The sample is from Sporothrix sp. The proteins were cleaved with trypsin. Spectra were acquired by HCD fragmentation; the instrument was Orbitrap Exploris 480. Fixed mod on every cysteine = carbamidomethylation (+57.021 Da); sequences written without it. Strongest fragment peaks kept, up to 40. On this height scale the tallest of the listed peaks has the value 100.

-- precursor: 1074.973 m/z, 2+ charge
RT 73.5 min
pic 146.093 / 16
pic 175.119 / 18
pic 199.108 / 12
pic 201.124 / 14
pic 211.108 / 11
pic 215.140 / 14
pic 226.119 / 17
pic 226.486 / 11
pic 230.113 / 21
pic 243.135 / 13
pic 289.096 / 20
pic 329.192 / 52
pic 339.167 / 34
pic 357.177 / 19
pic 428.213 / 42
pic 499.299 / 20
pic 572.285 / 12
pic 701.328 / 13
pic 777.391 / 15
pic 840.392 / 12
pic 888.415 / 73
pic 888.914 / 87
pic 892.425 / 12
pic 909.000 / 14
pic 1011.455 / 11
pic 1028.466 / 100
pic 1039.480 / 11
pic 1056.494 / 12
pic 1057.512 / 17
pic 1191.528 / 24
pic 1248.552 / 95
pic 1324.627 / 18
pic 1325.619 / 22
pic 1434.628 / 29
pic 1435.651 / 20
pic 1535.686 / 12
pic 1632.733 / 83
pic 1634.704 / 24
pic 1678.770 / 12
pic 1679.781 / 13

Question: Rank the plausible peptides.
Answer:
  EVQCPTWGYPTEEAYYR 99%

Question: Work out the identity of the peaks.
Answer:
y1 175.119
internal PT 199.108
a2 201.124
b2-H2O 211.108
internal QC 289.096
b3-H2O 339.167
b3 357.177
y4 572.285
y5 701.328
y8-NH3 1011.455
y8 1028.466
y9 1191.528
y10 1248.552
y11 1434.628
y12 1535.686
y13 1632.733